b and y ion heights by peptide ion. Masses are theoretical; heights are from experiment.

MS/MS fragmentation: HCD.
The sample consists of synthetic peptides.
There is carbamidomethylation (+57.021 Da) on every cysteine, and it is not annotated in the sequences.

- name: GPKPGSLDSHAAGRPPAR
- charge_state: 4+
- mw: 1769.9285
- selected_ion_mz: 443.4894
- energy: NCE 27
496.93/1000 (y15^3)
340.52/390 (y10^3)
398.23/349 (y8^2)
696.36/172 (y14^2)
567.79/167 (y11^2)
155.08/156 (b2)
510.28/137 (y10^2)
466.76/129 (y9^2)
539.63/113 (y16^3)
311.51/109 (y9^3)
283.18/101 (b3)
752.39/83 (b8)
175.12/76 (y1)
524.26/60 (b11^2)
362.71/58 (y7^2)
667.85/53 (y13^2)
488.75/53 (b10^2)
440.26/39 (y4)
445.57/38 (y13^3)
624.33/37 (y12^2)
378.86/35 (y11^3)
444.57/34 (b14^3)
376.70/23 (b8^2)
$$$$

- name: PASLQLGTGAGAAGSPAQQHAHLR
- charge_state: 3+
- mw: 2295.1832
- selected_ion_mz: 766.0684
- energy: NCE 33
1057.56/1000 (y9)
843.92/743 (y18^2)
256.13/655 (b3)
529.29/634 (y9^2)
169.10/491 (b2)
900.47/471 (y19^2)
497.27/443 (b5)
1201.62/434 (y11)
900.95/386 (b20^2)
496.30/375 (y4)
175.12/373 (y1)
425.26/356 (y3)
633.36/346 (y5)
764.89/305 (y16^2)
761.42/279 (y6)
610.36/256 (b6)
369.21/249 (b4)
1272.66/246 (y12)
636.83/245 (y12^2)
288.20/225 (y2)
601.31/225 (y11^2)
700.86/204 (y14^2)
815.41/201 (y17^2)
889.48/195 (y7)
960.51/186 (y8)
1144.60/156 (y10)
964.50/134 (y20^2)
1400.71/130 (y14)
672.35/123 (y13^2)
572.80/119 (y10^2)
1100.07/106 (y23^2)
1064.55/104 (y22^2)
736.38/91 (y15^2)
953.51/80 (b11)
936.47/72 (b21^2)
825.45/64 (b9)
480.76/49 (y8^2)
317.18/46 (y5^2)
$$$$

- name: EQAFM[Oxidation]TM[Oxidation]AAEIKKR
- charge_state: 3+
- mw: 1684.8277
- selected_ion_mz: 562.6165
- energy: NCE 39
815.51/1000 (y7)
175.12/817 (y1)
744.47/775 (y6)
673.44/629 (y5)
544.39/567 (y4)
431.31/525 (y3)
303.21/342 (y2)
532.30/326 (y9^2)
258.11/290 (b2)
408.26/205 (y7^2)
481.78/201 (y8^2)
1063.59/162 (y9)
605.82/158 (y10^2)
962.55/144 (y8)
372.74/143 (y6^2)
272.70/123 (y4^2)
329.15/82 (b3)
679.35/52 (y11^2)
714.87/43 (y12^2)
337.22/29 (y5^2)
476.21/28 (b4)
216.16/26 (y3^2)
$$$$

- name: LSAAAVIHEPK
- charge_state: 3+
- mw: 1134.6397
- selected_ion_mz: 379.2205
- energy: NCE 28
244.17/1000 (y2)
623.35/983 (y5)
432.75/950 (y8^2)
147.11/673 (y1)
201.12/653 (b2)
510.27/650 (y4)
511.79/635 (y10^2)
722.42/627 (y6)
468.27/608 (y9^2)
793.46/565 (y7)
864.49/530 (y8)
397.23/486 (y7^2)
373.21/260 (y3)
361.71/233 (y6^2)
$$$$

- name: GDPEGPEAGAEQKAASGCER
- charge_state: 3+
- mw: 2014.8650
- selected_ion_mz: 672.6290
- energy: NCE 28
809.37/1000 (y16^2)
780.86/489 (y15^2)
873.89/224 (y17^2)
922.42/213 (y18^2)
632.29/129 (y12^2)
456.17/129 (b5)
750.32/119 (y7)
679.28/99 (y6)
667.81/95 (y13^2)
608.25/79 (y5)
399.15/77 (b4)
173.06/45 (b2)
270.11/32 (b3)
732.33/29 (y14^2)
503.74/28 (y9^2)
878.41/27 (y8)
568.26/21 (y10^2)
1006.47/19 (y9)
753.30/18 (b8)
603.78/18 (y11^2)
439.71/14 (y8^2)
175.12/10 (y1)
1135.52/7 (y10)
$$$$

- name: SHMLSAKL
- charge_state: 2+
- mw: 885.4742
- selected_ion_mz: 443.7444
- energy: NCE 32
225.10/1000 (b2)
356.14/558 (b3)
260.20/188 (y2)
662.39/167 (y6)
469.22/154 (b4)
418.27/122 (y4)
132.10/110 (y1)
556.25/106 (b5)
627.29/76 (b6)
400.23/71 (y7^2)
531.35/69 (y5)
331.23/50 (y3)
314.15/50 (b6^2)
378.20/16 (b7^2)
755.39/10 (b7)
$$$$

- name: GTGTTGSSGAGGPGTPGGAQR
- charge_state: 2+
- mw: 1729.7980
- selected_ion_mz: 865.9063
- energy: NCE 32
585.31/1000 (y6)
954.48/568 (y11)
1082.53/371 (y13)
840.43/326 (y9)
897.45/295 (y10)
1313.62/295 (y16)
1169.57/292 (y14)
1025.51/172 (y12)
1256.60/148 (y15)
1414.67/114 (y17)
175.12/80 (y1)
686.36/65 (y7)
303.18/42 (y2)
317.15/39 (b4)
159.08/38 (b2)
$$$$

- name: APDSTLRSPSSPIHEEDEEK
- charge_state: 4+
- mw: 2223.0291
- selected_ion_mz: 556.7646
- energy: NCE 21
685.99/1000 (y18^3)
718.34/295 (y19^3)
650.29/216 (y11^2)
650.30/216 (b18^3)
647.64/148 (y17^3)
169.10/136 (b2)
276.16/97 (y2)
547.26/92 (y14^3)
618.63/84 (y16^3)
585.29/58 (b6)
284.12/56 (b3)
584.95/55 (y15^3)
607.29/55 (b17^3)
482.92/50 (b14^3)
458.19/45 (y7^2)
693.32/40 (b19^3)
778.31/38 (y6)
742.33/32 (y13^2)
698.82/26 (y12^2)
147.11/26 (y1)
405.20/22 (y3)
371.16/21 (b4)
525.93/19 (b15^3)
414.71/17 (b8^2)
$$$$

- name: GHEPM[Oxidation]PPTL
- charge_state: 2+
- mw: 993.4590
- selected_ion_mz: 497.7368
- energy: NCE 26
568.22/1000 (b5)
427.26/871 (y4)
432.19/414 (b8^2)
324.13/348 (b3)
381.67/238 (b7^2)
863.37/164 (b8)
330.20/151 (y3)
665.27/135 (b6)
333.14/120 (b6^2)
195.09/117 (b2)
132.10/103 (y1)
421.18/62 (b4)
284.61/56 (b5^2)
233.15/25 (y2)
671.34/18 (y6)
$$$$

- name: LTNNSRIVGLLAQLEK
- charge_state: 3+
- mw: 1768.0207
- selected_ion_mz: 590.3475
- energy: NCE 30
777.95/1000 (y14^2)
828.48/726 (y15^2)
871.52/239 (y8)
215.14/225 (b2)
588.34/211 (y5)
701.42/155 (y6)
147.11/114 (y1)
955.53/76 (b9)
799.44/69 (b7)
663.91/61 (y12^2)
686.36/59 (b6)
1068.62/59 (b10)
517.30/58 (y4)
343.68/52 (b6^2)
276.16/52 (y2)
389.24/50 (y3)
970.59/46 (y9)
400.22/38 (b7^2)
351.21/22 (y6^2)
534.81/21 (b10^2)
$$$$

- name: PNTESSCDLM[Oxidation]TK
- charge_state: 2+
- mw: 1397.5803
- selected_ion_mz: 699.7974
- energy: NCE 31
212.10/1000 (b2)
957.40/754 (y8)
1187.49/641 (y10)
313.15/467 (b3)
1301.53/308 (y11)
870.37/297 (y7)
1086.44/263 (y9)
442.19/253 (b4)
395.20/241 (y3)
508.28/182 (y4)
623.31/144 (y5)
248.16/143 (y2)
147.11/124 (y1)
783.34/111 (y6)
651.27/103 (y11^2)
$$$$

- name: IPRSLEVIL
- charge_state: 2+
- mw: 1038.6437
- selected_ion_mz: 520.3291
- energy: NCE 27
795.47/1000 (b7)
908.56/255 (b8)
245.19/251 (y2)
132.10/172 (y1)
696.40/160 (b6)
398.24/148 (b7^2)
454.78/77 (b8^2)
926.57/31 (y8)
$$$$

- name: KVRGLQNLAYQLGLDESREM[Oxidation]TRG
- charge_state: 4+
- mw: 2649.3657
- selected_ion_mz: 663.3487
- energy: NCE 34
441.29/1000 (b4)
633.79/992 (y11^2)
690.33/759 (y12^2)
835.89/674 (y14^2)
455.29/624 (b8^2)
398.74/619 (b7^2)
490.80/475 (b9^2)
754.36/418 (y13^2)
871.41/378 (y15^2)
491.22/323 (y8^2)
796.48/281 (b7)
426.70/195 (y7^2)
980.60/179 (b9)
682.44/170 (b6)
572.34/148 (b10^2)
548.74/133 (y9^2)
636.36/128 (b11^2)
605.28/104 (y10^2)
341.72/101 (b6^2)
384.27/70 (b3)
232.14/69 (y2)
909.56/67 (b8)
1143.66/48 (b10)
927.95/36 (y16^2)
277.69/36 (b5^2)
609.27/32 (y5)
984.98/23 (y17^2)
692.91/22 (b12^2)
383.19/18 (y6^2)
228.17/15 (b2)
557.60/15 (y14^3)
600.33/14 (b16^3)
503.24/13 (y13^3)
$$$$